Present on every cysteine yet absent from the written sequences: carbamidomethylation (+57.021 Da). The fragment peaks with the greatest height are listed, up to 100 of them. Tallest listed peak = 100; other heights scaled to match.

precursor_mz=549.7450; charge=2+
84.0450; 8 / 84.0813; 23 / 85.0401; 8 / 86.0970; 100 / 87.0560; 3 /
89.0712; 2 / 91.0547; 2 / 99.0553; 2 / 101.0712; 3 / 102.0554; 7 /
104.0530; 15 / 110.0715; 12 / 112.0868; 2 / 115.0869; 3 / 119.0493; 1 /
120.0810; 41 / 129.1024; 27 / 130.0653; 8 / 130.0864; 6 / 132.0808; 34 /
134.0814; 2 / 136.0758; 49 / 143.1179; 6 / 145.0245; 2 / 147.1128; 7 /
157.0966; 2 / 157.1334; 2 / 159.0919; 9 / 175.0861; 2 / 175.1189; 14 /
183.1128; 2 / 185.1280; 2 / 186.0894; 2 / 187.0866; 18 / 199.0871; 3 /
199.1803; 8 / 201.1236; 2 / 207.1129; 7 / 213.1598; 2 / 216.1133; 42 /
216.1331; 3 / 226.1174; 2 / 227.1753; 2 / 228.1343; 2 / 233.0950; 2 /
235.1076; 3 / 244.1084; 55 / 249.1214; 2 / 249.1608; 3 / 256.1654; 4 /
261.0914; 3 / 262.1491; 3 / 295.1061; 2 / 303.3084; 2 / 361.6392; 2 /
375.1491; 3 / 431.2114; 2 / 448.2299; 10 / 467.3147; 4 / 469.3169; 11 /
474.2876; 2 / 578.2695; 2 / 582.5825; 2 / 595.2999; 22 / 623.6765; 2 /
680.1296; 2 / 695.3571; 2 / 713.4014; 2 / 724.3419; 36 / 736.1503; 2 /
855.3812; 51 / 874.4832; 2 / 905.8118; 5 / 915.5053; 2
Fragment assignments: [(175.12, "y1"), (262.15, "y2"), (448.23, "y3"), (595.30, "y4"), (724.34, "y5"), (855.38, "y6"), (244.11, "b2"), (375.15, "b3"), (578.27, "y4-NH3"), (216.11, "a2"), (233.10, "internal-ME-CO"), (261.09, "internal-ME"), (84.05, "imm(E-H2O)"), (102.06, "imm(E)"), (104.05, "imm(M)"), (112.09, "imm(R-NH3)"), (120.08, "imm(F)"), (159.09, "imm(W)")]
Best match: GWMEFWSR
Confidence: 99%
Modified residues: none; Calculated monoisotopic mass: 1097.4753 Da; Error: +0.1 ppm; Intensity explained: 44%; Bond coverage: 6 of 7; Organism: Nematostella vectensis; Precursor neutral mass: 1097.475 Da; Stretches of unproven order: G1-W2

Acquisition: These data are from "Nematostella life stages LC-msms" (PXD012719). The biological material was derived from Nematostella vectensis. The proteins had been digested by trypsin. Spectra from Q Exactive. Where isotope peaks gave a fragment's charge, it was converted to its singly charged m/z.